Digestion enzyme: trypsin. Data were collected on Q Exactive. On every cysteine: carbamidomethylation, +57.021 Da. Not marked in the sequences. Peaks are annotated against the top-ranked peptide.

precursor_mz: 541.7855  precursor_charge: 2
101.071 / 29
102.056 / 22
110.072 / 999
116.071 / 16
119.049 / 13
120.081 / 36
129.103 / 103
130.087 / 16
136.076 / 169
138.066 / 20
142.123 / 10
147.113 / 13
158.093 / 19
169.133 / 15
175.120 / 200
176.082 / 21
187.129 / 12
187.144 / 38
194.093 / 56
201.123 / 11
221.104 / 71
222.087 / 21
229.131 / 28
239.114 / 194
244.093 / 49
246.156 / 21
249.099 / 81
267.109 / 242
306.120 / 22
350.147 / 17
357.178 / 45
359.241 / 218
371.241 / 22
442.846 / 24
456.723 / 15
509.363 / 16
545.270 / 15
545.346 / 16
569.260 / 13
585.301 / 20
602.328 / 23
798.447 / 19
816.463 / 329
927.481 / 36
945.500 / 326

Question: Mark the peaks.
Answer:
  175.120 y1
  246.156 y2
  359.241 y3
  602.328 y5
  816.463 y7
  945.500 y8
  267.109 b2
  158.093 y1-NH3
  229.131 y2-NH3
  585.301 y5-NH3
  798.447 y7-H2O
  249.099 b2-H2O
  350.147 b3-H2O
  239.114 a2
  244.093 internal-QD
  357.178 internal-IQD
  101.071 imm(Q)
  102.056 imm(E)
  110.072 imm(H)

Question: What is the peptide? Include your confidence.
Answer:
1. HETIQDIAR: 99%

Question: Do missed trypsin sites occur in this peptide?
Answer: Count: 0.